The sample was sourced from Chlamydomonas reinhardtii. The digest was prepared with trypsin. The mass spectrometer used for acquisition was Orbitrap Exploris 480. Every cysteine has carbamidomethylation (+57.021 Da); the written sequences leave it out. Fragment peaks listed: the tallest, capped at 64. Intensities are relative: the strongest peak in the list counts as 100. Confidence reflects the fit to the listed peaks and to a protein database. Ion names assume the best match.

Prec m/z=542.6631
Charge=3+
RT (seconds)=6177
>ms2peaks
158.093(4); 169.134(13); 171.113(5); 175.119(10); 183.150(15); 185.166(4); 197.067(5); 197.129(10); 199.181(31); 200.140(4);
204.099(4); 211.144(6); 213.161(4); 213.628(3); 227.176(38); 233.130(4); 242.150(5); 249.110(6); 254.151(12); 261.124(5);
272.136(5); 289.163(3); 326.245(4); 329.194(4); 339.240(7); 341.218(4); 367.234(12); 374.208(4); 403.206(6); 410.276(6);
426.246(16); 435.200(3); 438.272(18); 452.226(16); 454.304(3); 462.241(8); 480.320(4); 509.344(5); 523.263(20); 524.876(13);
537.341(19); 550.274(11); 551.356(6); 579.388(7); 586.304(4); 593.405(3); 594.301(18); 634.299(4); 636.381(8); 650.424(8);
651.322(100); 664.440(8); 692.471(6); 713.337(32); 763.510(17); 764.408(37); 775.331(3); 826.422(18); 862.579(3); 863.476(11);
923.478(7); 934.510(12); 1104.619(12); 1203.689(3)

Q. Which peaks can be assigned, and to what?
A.
175.119  y1
289.163  y2
452.226  y3
523.263  y4
594.301  y5
651.322  y6
764.408  y7
863.476  y8
934.510  y9
1104.619  y11
1203.689  y12
227.176  b2
326.245  b3
579.388  b6
692.471  b7
763.510  b8
862.579  b9
158.093  y1-NH3
272.136  y2-NH3
435.200  y3-NH3
634.299  y6-NH3
199.181  a2
169.134  internal-VP-CO
171.113  internal-GL
185.166  internal-LV-CO
197.129  internal-VP
213.161  internal-LV
242.150  internal-GLA
254.151  internal-PVG
341.218  internal-VGLA
367.234  internal-PVGL
438.272  internal-PVGLA
537.341  internal-PVGLAV

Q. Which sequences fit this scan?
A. LLVPVGLAVLGAAYNR, 0.99

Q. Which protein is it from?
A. Uncharacterized protein (CHLRE_13g584250v5, A8HU99), residues 159 to 174.

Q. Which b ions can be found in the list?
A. b2, b3, b6, b7, b8 and b9.

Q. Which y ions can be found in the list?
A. y1, y2, y3, y4, y5, y6, y7, y8, y9, y11 and y12.

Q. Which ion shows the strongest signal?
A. That peak, m/z 651.322, is y6: the last 6 residues (GAAYNR), charge 1+.